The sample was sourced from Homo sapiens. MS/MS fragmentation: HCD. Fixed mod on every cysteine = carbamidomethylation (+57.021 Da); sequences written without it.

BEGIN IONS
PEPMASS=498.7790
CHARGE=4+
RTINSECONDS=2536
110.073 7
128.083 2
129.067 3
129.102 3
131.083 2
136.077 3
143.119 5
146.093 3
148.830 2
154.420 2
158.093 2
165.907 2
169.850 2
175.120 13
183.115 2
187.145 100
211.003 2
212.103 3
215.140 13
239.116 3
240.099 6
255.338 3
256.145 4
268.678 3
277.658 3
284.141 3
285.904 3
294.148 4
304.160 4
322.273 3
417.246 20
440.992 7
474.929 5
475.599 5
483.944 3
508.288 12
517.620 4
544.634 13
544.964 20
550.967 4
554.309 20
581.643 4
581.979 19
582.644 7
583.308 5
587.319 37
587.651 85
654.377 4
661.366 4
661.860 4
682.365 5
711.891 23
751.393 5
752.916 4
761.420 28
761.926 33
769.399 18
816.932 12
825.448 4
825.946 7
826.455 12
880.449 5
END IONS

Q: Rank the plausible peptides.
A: TLQQVTRPWLSQHLER
Assignment confidence: 0.99

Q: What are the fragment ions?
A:
- 175.12: y1
- 304.16: y2
- 417.25: y3
- 554.31: y4
- 277.66: y4(2+)
- 682.37: y5
- 769.40: y6
- 583.31: y9(2+)
- 661.37: y10(2+)
- 711.89: y11(2+)
- 474.93: y11(3+)
- 761.42: y12(2+)
- 825.45: y13(2+)
- 215.14: b2
- 158.09: y1-NH3
- 751.39: y6-H2O
- 752.92: y12-NH3(2+)
- 816.93: y13-NH3(2+)
- 187.15: a2
- 256.15: int(PW-CO)
- 284.14: int(PW)
- 110.07: imm H
- 761.93: y12(2+) 13C
- 825.95: y13(2+) 13C
- 826.46: y13(2+) 13C2

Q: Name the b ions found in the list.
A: b2.